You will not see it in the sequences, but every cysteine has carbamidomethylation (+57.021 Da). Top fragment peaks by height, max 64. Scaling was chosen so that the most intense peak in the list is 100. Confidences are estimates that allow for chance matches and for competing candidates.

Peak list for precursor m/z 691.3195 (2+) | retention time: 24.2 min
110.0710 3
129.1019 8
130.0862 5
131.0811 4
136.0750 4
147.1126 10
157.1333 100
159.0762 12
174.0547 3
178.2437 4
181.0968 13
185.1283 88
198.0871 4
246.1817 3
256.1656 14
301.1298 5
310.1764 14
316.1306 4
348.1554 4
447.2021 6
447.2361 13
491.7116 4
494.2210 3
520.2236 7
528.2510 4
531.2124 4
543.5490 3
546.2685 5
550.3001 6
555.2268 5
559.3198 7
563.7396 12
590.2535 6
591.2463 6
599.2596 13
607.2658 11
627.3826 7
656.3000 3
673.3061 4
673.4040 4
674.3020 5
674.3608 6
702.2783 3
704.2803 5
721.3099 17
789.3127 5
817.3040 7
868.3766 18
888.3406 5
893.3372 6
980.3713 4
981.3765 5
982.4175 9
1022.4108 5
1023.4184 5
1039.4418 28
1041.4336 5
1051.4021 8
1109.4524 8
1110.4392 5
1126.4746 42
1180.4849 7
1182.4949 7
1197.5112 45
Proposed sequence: ALASGNFNCHYK, probability 0.99
Formula: C60H88N18O18S
Precursor error: -0.0 ppm
Backbone bonds with an ion: 10 of 11
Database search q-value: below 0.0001
Protein: Peptide deformylase (def, A0A1P8JKZ6)
Organism: Prevotella intermedia
Residues whose order the peaks leave open: A1-L2
Marked peaks:
110.0710 3 Imm-H
129.1019 8 y1-H2O
130.0862 5 y1-NH3
131.0811 4 int AS-CO
136.0750 4 Imm-Y
147.1126 10 y1
157.1333 100 a2
159.0762 12 int AS
174.0547 3 ?
178.2437 4 ?
181.0968 13 ?
185.1283 88 b2
198.0871 4 ?
246.1817 3 ?
256.1656 14 b3
301.1298 5 int HY
310.1764 14 y2
316.1306 4 ?
348.1554 4 ?
447.2021 6 ?
447.2361 13 y3
491.7116 4 y7++
494.2210 3 ?
520.2236 7 y8++
528.2510 4 ?
531.2124 4 ?
543.5490 3 ?
546.2685 5 ?
550.3001 6 ?
555.2268 5 y9-NH3++
559.3198 7 ?
563.7396 12 y9++
590.2535 6 y10-H2O++
591.2463 6 ?
599.2596 13 y10++
607.2658 11 y4
627.3826 7 ?
656.3000 3 ?
673.3061 4 ?
673.4040 4 ?
674.3020 5 ?
674.3608 6 ?
702.2783 3 ?
704.2803 5 y5-NH3
721.3099 17 y5
789.3127 5 ?
817.3040 7 ?
868.3766 18 y6
888.3406 5 ?
893.3372 6 ?
980.3713 4 ?
981.3765 5 ?
982.4175 9 y7
1022.4108 5 y8-NH3
1023.4184 5 y8-NH3 M+1
1039.4418 28 y8
1041.4336 5 ?
1051.4021 8 ?
1109.4524 8 y9-NH3
1110.4392 5 ?
1126.4746 42 y9
1180.4849 7 y10-NH3
1182.4949 7 ?
1197.5112 45 y10

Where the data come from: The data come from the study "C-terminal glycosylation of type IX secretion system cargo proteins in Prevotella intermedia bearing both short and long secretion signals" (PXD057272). The sample material stems from Prevotella intermedia ATCC 25611 = DSM 20706. Experimental condition: strain: ATCC 25611; medium: brain-heart infusion and tryptic soy broth with hemin, vitamin K and cysteine; time: 24 h growth. Protein cleavage by trypsin. Analysis was carried out on Orbitrap Fusion Lumos.